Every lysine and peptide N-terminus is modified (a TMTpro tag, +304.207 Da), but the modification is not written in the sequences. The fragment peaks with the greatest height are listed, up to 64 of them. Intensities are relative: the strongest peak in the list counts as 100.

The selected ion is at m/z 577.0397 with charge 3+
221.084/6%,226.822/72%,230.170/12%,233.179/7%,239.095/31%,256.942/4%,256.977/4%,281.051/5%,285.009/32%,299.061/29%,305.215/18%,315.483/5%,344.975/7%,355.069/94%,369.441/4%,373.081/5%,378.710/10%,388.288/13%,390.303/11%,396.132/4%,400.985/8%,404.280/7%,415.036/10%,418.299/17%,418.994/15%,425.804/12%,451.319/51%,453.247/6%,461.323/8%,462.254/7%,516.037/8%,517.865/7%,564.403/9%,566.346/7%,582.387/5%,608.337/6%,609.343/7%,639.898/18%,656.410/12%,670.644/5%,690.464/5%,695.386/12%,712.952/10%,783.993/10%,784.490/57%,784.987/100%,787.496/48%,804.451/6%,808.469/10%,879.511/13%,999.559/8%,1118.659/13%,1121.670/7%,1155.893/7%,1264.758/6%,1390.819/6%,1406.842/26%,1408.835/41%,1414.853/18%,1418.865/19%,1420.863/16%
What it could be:
  LKALEDK, very strong
Modifications: only the fixed ones; Chemical formula: C60[13C]21H140N12[15N]6O21; Precursor error: +0.3 ppm; Backbone bonds with an ion: 6 of 6; Protein match: Glutamine--fructose-6-phosphate aminotransferase [isomerizing] (glmS, Q6MHW0); Position in protein: 51-57; Species: Bdellovibrio bacteriovorus; Neutral mass: 1728.097 Da
Fragment matches: 305.215 [cleaved tag], 390.303 [a1], 418.299 [b1], 425.804 [b2(2+)], 451.319 [y1], 461.323 [b3(2+)], 517.865 [b4(2+)], 566.346 [y2], 582.387 [b5(2+)], 639.898 [b6(2+)], 656.410 [y6(2+)], 695.386 [y3], 808.469 [y4], 879.511 [y5]

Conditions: The sample is from Bdellovibrio bacteriovorus HD100. Recorded for this sample: strain: HD100 and K-12 MG1655; material: cell pellet; genotype: wild type; medium: Ca/HEPES buffer. Digestion: trypsin. Analysis was carried out on Orbitrap Fusion Lumos.